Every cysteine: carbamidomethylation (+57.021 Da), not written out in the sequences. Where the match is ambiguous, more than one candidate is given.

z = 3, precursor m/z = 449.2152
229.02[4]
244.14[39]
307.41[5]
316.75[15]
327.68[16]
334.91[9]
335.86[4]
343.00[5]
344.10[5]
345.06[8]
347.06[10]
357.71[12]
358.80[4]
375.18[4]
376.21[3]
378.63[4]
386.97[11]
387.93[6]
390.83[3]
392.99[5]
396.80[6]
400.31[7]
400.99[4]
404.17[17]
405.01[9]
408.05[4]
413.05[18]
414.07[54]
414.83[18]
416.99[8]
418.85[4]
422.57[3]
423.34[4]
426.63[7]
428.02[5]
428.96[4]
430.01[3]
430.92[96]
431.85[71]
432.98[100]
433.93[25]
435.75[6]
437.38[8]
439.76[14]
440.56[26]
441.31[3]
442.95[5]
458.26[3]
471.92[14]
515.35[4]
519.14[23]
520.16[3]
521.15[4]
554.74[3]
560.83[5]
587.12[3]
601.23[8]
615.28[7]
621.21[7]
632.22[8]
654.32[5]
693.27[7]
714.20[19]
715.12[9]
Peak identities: {"y3": 347.06, "y4": 404.17, "y5": 519.14, "y6": 632.22, "y6^2+": 316.75, "y8^2+": 430.92, "b6": 714.20, "b7^2+": 414.07, "b8^2+": 471.92, "a2": 244.14, "y5 M+1": 520.16, "b6 M+1": 715.12}
Suggested sequence: RDVDEVIDGGDR
Confidence: 98%
Modified residues: none | Monoisotopic mass: 1344.6270 Da | Error: -2.4 ppm | Share of listed intensity explained: 37% | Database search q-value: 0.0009 | Precursor neutral mass: 1344.624 Da

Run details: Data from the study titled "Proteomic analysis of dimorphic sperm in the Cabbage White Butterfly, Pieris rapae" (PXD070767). The sample was sourced from Pieris rapae rapae. The study characterizes the sperm proteome of the Cabbage White butterfly, comparing fertilizing eupyrene sperm with anucleate apyrene sperm. Sperm morphs were separated by panning from wild-caught adult males, pooled three males per biological replicate (six per morph), and analyzed label-free with technical replicates. Sample conditions: health: wild-caught adult male. The protease here was trypsin. The instrument in this experiment was Orbitrap Fusion Lumos; ions were fragmented by CID. Fragment masses are of low resolution, good to about 0.5 m/z.